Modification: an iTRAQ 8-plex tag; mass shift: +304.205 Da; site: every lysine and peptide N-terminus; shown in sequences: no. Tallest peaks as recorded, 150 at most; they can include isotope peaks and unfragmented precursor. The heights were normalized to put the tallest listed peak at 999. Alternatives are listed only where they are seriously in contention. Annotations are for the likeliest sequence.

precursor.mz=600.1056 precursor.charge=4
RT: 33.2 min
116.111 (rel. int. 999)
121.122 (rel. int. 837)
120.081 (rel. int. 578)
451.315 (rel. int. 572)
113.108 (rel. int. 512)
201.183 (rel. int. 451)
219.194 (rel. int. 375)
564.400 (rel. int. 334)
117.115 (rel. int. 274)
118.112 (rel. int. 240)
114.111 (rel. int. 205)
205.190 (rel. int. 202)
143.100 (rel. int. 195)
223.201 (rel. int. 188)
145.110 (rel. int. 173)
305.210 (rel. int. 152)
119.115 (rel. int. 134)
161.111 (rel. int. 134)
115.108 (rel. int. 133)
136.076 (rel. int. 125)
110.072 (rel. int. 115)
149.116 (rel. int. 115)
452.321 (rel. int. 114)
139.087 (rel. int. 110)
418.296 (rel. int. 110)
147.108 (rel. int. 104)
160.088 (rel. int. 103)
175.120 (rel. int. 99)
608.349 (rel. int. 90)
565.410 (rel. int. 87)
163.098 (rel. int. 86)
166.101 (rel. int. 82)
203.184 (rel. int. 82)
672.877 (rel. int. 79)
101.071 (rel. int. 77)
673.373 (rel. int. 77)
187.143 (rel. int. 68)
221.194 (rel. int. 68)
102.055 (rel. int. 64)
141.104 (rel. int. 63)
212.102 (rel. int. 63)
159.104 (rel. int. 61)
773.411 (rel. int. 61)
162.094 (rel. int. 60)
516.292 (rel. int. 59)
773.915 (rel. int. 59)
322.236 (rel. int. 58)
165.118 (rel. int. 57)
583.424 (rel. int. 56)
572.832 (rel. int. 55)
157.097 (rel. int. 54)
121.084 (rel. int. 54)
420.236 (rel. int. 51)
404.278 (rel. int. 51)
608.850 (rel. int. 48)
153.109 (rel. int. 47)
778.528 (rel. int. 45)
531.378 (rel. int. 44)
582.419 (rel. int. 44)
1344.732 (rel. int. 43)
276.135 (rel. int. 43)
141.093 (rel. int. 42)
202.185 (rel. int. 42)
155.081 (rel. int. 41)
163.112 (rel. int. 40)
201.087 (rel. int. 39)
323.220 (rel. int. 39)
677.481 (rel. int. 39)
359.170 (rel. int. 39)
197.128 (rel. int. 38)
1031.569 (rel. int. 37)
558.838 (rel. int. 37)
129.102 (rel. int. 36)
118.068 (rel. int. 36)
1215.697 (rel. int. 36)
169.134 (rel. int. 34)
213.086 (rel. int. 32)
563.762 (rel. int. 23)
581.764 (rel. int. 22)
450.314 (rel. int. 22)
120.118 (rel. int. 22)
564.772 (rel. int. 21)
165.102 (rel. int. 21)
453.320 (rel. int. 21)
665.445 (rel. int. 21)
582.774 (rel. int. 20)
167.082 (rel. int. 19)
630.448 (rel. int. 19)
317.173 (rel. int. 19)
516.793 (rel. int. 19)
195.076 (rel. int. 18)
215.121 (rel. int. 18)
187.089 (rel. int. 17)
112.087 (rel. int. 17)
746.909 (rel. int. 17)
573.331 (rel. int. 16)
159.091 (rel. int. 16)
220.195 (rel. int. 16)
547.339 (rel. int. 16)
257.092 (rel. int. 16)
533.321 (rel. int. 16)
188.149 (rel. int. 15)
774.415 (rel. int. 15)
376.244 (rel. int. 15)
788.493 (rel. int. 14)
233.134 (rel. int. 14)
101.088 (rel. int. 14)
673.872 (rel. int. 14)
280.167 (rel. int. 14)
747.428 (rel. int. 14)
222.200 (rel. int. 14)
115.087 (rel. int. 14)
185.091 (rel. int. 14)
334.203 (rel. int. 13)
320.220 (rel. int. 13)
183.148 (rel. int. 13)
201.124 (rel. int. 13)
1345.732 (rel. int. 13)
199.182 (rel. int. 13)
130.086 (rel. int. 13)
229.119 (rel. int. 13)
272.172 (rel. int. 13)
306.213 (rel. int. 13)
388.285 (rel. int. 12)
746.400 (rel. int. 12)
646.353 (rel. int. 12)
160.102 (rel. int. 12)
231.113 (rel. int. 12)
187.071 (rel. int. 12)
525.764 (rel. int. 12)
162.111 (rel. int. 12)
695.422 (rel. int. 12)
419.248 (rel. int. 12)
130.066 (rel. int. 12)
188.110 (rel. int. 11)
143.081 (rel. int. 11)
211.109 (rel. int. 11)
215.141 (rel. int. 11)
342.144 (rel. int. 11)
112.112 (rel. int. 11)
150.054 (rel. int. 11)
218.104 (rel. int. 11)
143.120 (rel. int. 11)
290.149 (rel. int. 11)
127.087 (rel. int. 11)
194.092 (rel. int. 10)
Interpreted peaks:
mz,ion
451.315,y1+ +K
564.400,y2+ +L
677.481,y3+ +I
778.528,y4+ +T
404.278,b1+ +V
788.493,b4+ +REV
1031.569,b6+ +EN
516.292,b6++
572.832,b7++ +L
1215.697,b8+ +A
608.349,b8++
1344.732,b9+ +E
672.877,b9++
746.400,b10++ +F
101.071,Q immonium
102.055,E immonium
112.087,R-NH3 immonium
305.210,whole tag
113.108,reporter
114.111,reporter
115.108,reporter
116.111,reporter
117.115,reporter
118.112,reporter
119.115,reporter
120.118,reporter
121.122,reporter
306.213,whole tag isotope
452.321,y1+ isotope
453.320,y1+ 2nd isotope
516.793,b6++ isotope
573.331,b7++ isotope
608.850,b8++ isotope
673.373,b9++ isotope
673.872,b9++ 2nd isotope
1345.732,b9+ isotope
Plausible peptides:
#1 VREVENLAEFQTILK (0.99)
Modifications: only the fixed ones
Formula: C94[13C]14H181N27[15N]2O31
Calculated mass: 2396.3889 Da
Error: +1.8 ppm
Bond coverage: 11 of 14
Protein: Thioredoxin (A0A3Q1GDG8)
Organism: Acanthochromis polyacanthus
Neutral mass: 2396.393 Da

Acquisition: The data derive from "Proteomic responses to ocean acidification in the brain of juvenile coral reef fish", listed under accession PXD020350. The sample under study is from Acanthochromis polyacanthus. Recorded for this sample: material: whole brain; time: juvenile, 5 weeks old; extract: protein, tryptic peptides, SCX fractionated; mixed channels: control and elevated CO2 (short-term, long-term, inter-generational) for sensitive and tolerant parental phenotypes. The peptides come from proteins digested with trypsin. Instrument | Q Exactive HF.